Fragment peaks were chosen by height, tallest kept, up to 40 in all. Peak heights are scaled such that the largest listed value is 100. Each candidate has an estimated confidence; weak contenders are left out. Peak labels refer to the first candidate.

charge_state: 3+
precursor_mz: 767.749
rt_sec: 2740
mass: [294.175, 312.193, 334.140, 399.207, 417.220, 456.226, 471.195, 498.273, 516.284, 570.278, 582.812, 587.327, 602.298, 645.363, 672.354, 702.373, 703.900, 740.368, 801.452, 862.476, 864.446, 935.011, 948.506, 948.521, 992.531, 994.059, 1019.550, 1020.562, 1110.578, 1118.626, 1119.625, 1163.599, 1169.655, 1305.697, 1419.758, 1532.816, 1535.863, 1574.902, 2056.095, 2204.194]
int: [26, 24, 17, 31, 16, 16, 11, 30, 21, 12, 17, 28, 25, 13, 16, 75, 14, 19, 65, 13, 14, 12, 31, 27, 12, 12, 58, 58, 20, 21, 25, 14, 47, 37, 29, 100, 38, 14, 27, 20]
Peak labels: {"740.368": "y6", "1163.599": "y11", "1574.902": "y15", "935.011": "y17++", "992.531": "y18++", "1019.550": "y19-NH3++"}
Suggested sequence: VFADFFAVLKPGGVLAVEEHR
Confidence in the match: 0.90
Calculated mass: 2300.2317 Da
Bonds covered: 5 of 20
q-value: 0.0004
From protein: Methyltransferase (CCNA_02340, A0A0H3CA74)
Organism: Caulobacter vibrioides
Order not shown by the fragments: V1-A3, A7-K10, P11-L15, A16-R21

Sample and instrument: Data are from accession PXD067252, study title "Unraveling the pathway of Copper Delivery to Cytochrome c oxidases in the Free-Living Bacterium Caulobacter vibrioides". Derived from Caulobacter vibrioides NA1000. Experimental condition: strain: NA1000; material: whole cells. Proteins were digested with trypsin. Instrument = timsTOF Pro.